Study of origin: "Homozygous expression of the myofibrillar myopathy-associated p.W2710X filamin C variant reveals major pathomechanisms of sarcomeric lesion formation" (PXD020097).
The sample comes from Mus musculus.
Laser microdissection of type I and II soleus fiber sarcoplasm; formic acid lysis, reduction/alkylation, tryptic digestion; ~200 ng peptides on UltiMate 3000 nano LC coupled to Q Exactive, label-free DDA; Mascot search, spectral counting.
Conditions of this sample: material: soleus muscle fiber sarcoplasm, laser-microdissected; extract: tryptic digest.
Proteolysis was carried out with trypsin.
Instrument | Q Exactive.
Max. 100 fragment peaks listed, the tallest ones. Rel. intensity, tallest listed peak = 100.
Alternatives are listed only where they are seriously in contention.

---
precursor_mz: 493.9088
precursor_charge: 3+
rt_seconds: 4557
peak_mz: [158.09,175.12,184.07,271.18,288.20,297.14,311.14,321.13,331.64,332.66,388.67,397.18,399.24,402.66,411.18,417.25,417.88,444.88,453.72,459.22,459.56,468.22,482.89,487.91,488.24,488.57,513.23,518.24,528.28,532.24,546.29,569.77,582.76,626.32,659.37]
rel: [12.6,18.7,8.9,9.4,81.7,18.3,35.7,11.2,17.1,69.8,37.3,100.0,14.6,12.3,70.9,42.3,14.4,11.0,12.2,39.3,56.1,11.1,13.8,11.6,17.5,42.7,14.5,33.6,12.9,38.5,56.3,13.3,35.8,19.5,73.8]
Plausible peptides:
  NNLLQAELEELR and a calcium ion in place of two protons (+37.947 Da), position not fixed by the fragments (prob. 90%)
Precursor neutral mass: 1478.705 Da
Ion assignments: 288.20 is y2, 659.37 is y5, 546.29 is y4, 417.25 is y3, 626.32 is y10 2+, 175.12 is y1, 488.24 is precursor-NH3 3+, 399.24 is y3-H2O, 513.23 is y8 2+, 417.88 is y10 3+, 569.77 is y9 2+, 528.28 is y4-H2O, 158.09 is y1-NH3, 487.91 is precursor-H2O 3+, 271.18 is y2-NH3